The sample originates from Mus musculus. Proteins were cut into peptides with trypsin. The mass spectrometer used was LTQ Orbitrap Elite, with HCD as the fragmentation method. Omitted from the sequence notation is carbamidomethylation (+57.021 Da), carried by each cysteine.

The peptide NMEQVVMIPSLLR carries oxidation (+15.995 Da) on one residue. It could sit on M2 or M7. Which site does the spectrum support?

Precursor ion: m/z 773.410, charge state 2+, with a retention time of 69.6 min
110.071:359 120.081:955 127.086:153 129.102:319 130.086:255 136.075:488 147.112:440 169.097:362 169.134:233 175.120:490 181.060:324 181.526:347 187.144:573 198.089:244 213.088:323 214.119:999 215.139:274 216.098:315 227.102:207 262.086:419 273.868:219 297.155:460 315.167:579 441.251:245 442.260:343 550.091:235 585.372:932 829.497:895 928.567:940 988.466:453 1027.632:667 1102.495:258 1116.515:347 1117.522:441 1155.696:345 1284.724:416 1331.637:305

The modification must be on M2, not on M7, to fit y(7) at 829.497, y(8) at 928.567 and y(9) at 1027.632. The position is M2, as in NM(ox)EQVVMIPSLLR.

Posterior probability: 0.99
What each peak is:
175.120 → y(1)
198.089 → b(2)-CH4SO
262.086 → b(2)
441.251 → internal-VMIP
585.372 → y(5)
829.497 → y(7)
928.567 → y(8)
1027.632 → y(9)
1155.696 → y(10)
1284.724 → y(11)